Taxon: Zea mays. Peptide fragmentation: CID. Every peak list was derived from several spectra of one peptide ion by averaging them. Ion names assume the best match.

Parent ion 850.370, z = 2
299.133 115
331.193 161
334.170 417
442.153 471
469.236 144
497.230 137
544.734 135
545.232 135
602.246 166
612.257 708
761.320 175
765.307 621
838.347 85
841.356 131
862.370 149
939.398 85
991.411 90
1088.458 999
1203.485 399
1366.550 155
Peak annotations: y3 +PSK (331.193) | y7 (761.320) | y8 +T (862.370) | y9 +E (991.411) | y10 +P (1088.458) | y10++ (544.734) | y11 +D (1203.485) | y11++ (602.246) | y12 +Y (1366.550) | y13++ +Y (765.307) | b3 +AVY (334.170) | b4 +Y (497.230) | b5 +D (612.257) | b7 +PE (838.347) | b8 +T (939.398) | a4 (469.236) | precursor-H2O++ (841.356) | internal-YYD (442.153) | y10++ 13C (545.232)
Peptide matches:
1. AVYYDPETGEEDPSK	0.99
Modified residues: none
Elemental formula: C74H106N16O30